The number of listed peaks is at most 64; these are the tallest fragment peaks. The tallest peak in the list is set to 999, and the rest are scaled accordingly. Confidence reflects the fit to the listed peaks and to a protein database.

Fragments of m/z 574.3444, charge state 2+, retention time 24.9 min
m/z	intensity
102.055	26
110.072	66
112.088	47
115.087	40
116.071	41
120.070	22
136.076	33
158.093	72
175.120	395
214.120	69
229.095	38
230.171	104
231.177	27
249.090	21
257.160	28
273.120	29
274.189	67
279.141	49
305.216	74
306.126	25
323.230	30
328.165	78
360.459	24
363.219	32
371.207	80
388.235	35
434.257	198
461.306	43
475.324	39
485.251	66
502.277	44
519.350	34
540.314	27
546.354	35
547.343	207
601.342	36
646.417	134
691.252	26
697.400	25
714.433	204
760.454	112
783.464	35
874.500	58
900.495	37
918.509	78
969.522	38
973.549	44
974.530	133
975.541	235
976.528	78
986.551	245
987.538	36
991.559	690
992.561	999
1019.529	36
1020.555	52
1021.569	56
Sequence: [+304.2071]-EIVNNVR (prob. 99%)
Mods: a TMTpro tag on the N-terminus | Error: +5.3 ppm | Bonds covered: 6 of 6 | Neutral mass: 1146.674 Da
Labelled peaks:
  175.120 y1
  274.189 y2
  388.235 y3
  502.277 y4
  601.342 y5
  714.433 y6
  434.257 b1
  547.343 b2
  646.417 b3
  760.454 b4
  874.500 b5
  973.549 b6
  158.093 y1-NH3
  257.160 y2-NH3
  371.207 y3-NH3
  485.251 y4-NH3
  697.400 y6-NH3
  519.350 a2
  328.165 internal VNN
  102.055 imm(E)
  112.088 imm(R-NH3)
  305.216 intact tag

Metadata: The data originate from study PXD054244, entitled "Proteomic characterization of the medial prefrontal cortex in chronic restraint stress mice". The origin of the sample is Mus musculus. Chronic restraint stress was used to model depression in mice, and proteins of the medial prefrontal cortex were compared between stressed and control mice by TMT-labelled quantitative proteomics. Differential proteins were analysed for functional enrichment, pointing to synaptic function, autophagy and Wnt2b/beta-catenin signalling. Sample conditions: material: medial prefrontal cortex. Digested with trypsin. Spectrometer: Orbitrap Fusion Lumos.